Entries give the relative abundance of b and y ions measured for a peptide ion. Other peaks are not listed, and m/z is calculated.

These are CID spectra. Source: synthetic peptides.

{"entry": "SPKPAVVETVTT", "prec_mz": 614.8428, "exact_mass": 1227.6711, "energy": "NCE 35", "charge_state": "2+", "peak_mz": [185.092,221.113,313.187,320.182,404.732,421.229,455.256,481.277,504.790,550.272,555.314,580.345,649.340,679.414,808.456,909.504,916.499,1008.572,1109.620], "I": [2.2,16.3,20.7,2.2,3.3,3.3,20.7,5.4,35.9,7.6,100.0,33.7,8.7,23.9,14.1,15.2,3.3,67.4,1.1], "label": ["b2","y2","b3","y3","b8++","y4","b9++","b5","b10++","y5","b11++","b6","y6","b7","b8","b9","y9","b10","b11"]}

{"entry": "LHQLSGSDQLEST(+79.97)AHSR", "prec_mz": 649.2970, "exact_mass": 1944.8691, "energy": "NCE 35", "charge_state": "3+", "peak_mz": [190.108,235.627,251.150,262.151,290.166,318.677,362.193,369.650,379.209,399.210,419.706,434.171,470.247,483.736,490.714,492.293,540.278,554.743,579.325,604.799,612.256,636.346,655.772,684.283,723.378,727.799,738.293,774.341,784.341,838.405,842.870,848.370,867.336,886.386,916.900,966.464,980.420,1079.548,1208.591,1295.623,1310.537], "I": [1.0,4.0,100.0,16.0,2.0,4.0,4.0,10.0,40.0,25.0,14.0,6.0,28.0,12.0,25.0,23.0,44.0,22.0,23.0,85.0,81.0,7.0,2.0,20.0,6.0,28.0,25.0,5.0,84.0,14.0,24.0,73.0,16.0,6.0,4.0,23.0,13.0,6.0,7.0,1.0,1.0], "label": ["b3++","y4++","b2","y2","b5++","b6++","b7++","y6++","b3","y3","b8++","y7++","y4","b9++","y8++","b4","b10++","y9++","b5","b11++","y10++","b6","y11++","y12++","b7","y13++","y6","b14++","y14++","b8","b15++","y15++","y7","b16++","y16++","b9","y8","b10","b11","b12","y11"]}

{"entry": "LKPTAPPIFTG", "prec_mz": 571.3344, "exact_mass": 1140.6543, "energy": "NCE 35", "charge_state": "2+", "peak_mz": [177.087,242.186,324.155,339.239,353.218,409.760,437.239,440.287,483.295,511.324,514.792,534.292,608.377,631.345,702.382,705.429,803.430,818.513,900.483,965.582], "I": [6.0,26.0,14.0,1.0,2.0,2.0,1.0,4.0,15.0,53.0,6.0,69.0,4.0,95.0,8.0,3.0,3.0,50.0,100.0,39.0], "label": ["y2","b2","y3","b3","b7++","b8++","y4","b4","b9++","b5","y10++","y5","b6","y6","y7","b7","y8","b8","y9","b9"]}